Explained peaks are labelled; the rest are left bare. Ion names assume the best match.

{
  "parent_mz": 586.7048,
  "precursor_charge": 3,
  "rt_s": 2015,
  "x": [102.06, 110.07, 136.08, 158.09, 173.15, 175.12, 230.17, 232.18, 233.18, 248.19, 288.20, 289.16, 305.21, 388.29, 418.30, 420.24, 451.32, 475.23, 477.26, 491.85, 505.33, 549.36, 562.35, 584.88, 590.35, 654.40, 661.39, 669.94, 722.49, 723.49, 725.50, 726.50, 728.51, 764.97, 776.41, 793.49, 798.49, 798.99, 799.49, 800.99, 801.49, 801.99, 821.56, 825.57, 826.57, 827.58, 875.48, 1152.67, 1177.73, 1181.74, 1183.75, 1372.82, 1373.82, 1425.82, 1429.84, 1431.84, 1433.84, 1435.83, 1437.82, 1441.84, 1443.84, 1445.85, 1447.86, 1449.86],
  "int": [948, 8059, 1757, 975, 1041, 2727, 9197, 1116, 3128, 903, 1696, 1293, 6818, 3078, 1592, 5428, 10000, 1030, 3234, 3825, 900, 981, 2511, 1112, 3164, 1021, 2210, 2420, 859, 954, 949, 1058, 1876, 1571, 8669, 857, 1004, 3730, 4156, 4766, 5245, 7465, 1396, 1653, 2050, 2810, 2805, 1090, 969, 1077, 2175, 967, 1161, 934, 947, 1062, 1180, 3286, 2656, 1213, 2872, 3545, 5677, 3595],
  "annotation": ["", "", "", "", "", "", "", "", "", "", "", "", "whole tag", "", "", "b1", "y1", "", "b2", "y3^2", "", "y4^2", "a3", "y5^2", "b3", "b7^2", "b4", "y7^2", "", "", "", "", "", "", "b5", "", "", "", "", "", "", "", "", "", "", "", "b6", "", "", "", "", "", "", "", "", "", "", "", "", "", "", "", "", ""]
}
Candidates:
- [TMTpro]-DGIADVK[TMTpro]K[TMTpro]	99%
Monoisotopic mass: 1757.0869 Da; Precursor error: +3.2 ppm; Share of listed intensity explained: 32%; Bonds covered: 7 of 7; From protein: Protein SGT1 homolog (Sugt1, Q9CX34); Location: 63-70; Stretches of unproven order: none

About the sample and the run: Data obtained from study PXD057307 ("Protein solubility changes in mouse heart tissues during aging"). Origin (species): Mus musculus. Conditions of this sample: material: heart tissue; fraction: 40. Protease: trypsin. Spectra were recorded on Q Exactive HF using HCD fragmentation.